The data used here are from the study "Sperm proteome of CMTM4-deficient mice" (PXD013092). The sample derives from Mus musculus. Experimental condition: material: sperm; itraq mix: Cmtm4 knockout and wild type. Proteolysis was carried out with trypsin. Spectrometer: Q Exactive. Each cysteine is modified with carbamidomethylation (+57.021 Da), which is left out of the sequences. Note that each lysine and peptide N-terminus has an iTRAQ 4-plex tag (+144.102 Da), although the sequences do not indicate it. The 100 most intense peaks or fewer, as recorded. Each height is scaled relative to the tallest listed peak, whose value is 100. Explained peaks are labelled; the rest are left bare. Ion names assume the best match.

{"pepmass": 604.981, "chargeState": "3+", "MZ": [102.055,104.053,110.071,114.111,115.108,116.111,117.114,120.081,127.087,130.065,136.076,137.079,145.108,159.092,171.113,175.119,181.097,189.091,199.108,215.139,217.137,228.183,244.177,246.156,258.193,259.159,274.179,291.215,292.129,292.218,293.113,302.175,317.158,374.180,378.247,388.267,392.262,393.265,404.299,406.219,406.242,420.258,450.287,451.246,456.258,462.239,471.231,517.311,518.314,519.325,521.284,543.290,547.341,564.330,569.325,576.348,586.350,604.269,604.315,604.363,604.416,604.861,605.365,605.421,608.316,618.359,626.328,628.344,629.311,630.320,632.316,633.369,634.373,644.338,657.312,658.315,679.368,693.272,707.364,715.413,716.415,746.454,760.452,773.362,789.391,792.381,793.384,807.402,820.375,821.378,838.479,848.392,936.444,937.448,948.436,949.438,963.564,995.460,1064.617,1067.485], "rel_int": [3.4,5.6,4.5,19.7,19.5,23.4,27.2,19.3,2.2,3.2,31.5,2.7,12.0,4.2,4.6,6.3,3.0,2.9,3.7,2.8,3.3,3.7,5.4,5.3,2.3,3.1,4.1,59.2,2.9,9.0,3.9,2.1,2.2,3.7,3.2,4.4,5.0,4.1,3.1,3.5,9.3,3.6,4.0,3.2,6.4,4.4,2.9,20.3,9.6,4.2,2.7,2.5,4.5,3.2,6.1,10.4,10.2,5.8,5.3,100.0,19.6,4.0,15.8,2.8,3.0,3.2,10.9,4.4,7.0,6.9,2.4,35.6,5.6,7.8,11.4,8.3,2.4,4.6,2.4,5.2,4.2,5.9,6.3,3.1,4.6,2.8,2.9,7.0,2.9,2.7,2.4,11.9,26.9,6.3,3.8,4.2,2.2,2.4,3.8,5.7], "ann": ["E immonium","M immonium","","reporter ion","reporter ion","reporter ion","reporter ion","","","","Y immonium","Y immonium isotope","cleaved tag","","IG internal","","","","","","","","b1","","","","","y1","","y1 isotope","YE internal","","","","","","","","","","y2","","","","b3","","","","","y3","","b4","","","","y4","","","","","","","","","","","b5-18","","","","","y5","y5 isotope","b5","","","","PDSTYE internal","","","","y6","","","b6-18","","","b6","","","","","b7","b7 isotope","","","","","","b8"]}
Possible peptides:
  VPDSTYEMIGGLDK - 99%
Modified residues: only the fixed ones
Molecular formula: C74[13C]6H129N17[15N]2O26S
Intensity explained: 46%
Bonds covered: 12 of 13
Protein: 26S proteasome regulatory subunit 8 (Psmc5, P62196)
Position in protein: 143-156
Protein's organism: Mus musculus
Observed mass: 1811.921 Da
Order not shown by the fragments: P2-D3